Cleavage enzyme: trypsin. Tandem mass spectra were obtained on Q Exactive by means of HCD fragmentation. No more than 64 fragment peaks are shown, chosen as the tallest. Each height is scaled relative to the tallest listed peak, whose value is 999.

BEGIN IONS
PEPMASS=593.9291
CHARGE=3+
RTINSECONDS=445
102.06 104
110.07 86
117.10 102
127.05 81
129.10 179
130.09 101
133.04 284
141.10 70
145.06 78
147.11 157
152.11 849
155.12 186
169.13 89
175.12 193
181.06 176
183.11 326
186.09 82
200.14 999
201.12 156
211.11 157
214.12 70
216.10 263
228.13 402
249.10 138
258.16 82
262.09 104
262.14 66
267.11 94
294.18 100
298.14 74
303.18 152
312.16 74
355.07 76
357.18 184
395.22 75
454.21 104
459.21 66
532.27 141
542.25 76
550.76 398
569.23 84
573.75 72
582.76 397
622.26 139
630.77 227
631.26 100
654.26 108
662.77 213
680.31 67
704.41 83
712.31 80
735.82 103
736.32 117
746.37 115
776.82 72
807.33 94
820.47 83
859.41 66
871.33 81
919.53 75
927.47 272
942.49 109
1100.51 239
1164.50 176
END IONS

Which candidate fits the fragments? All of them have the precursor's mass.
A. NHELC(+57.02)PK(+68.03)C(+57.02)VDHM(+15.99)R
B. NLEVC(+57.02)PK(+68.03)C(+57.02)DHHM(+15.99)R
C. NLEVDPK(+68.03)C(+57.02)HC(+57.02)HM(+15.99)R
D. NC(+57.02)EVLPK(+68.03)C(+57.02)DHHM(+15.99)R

Answer: B (NLEVC(+57.02)PK(+68.03)C(+57.02)DHHM(+15.99)R). b and y ions with a match: 3 for A, 10 for B, 7 for C and 5 for D.

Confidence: very strong
Annotation: {"immonium E": 102.06, "immonium H": 110.07, "immonium C(cam)": 133.04, "y(1)": 175.12, "a(2)": 200.14, "b(2)-NH3": 211.11, "b(2)": 228.13, "y(2)-CH4SO": 258.16, "b(3)": 357.18, "y(3)-CH4SO": 395.22, "int C(+57.02)PK(+68.03)": 454.21, "y(3)": 459.21, "y(4)-CH4SO": 532.27, "y(8)-CH4SO²⁺": 550.76, "y(8)-H2O²⁺": 573.75, "y(8)²⁺": 582.76, "y(9)-CH4SO²⁺": 630.77, "y(9)-NH3²⁺": 654.26, "y(9)²⁺": 662.77, "y(10)-CH4SO²⁺": 680.31, "y(10)²⁺": 712.31, "y(11)²⁺": 776.82, "y(6)-CH4SO": 807.33, "y(6)": 871.33, "y(8)-CH4SO": 1100.51, "y(8)": 1164.50}